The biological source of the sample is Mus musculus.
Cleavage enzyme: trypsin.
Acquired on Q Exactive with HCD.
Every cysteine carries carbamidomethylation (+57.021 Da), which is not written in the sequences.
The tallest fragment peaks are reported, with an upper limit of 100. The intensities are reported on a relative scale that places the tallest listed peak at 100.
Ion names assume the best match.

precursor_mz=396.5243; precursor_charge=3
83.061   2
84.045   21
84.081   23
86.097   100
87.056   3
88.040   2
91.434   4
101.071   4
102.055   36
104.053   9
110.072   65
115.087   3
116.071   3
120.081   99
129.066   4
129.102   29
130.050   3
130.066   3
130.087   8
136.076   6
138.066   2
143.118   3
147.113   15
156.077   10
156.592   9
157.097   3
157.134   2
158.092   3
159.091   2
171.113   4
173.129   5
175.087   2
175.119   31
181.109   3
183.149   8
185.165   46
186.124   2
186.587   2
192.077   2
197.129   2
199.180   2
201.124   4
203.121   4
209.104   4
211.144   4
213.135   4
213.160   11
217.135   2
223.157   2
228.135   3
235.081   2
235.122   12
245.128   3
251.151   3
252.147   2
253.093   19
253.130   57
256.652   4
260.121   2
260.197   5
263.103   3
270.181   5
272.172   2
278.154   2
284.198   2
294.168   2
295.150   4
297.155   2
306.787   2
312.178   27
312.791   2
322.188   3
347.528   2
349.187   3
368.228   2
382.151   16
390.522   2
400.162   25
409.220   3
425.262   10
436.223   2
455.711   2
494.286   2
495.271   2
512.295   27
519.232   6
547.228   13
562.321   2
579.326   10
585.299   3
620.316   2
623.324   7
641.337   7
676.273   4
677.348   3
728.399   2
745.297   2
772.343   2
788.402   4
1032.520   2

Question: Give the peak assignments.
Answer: [(86.10, "imm. L/I"), (120.08, "imm. F"), (110.07, "imm. H"), (102.06, "imm. E"), (175.12, "y1"), (512.30, "y4"), (312.18, "y2"), (400.16, "b3"), (84.05, "imm. E-H2O"), (253.09, "b2"), (547.23, "b4"), (425.26, "y3"), (156.59, "y2²⁺"), (641.34, "y5"), (623.32, "y5-H2O"), (519.23, "a4"), (173.13, "internal SL-CO"), (676.27, "b5"), (213.14, "y3²⁺"), (295.15, "y2-NH3"), (256.65, "y4²⁺"), (201.12, "internal SL"), (788.40, "y6"), (251.15, "internal LH"), (263.10, "internal DF"), (158.09, "y1-NH3"), (294.17, "y2-H2O"), (88.04, "imm. D"), (223.16, "internal LH-CO"), (494.29, "y4-H2O"), (745.30, "b6-H2O"), (390.52, "precursor-H2O³⁺"), (235.08, "b2-H2O"), (495.27, "y4-NH3")]

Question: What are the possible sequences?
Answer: HDFFESLHR - 99%

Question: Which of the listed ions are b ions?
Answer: b2, b3, b4 and b5.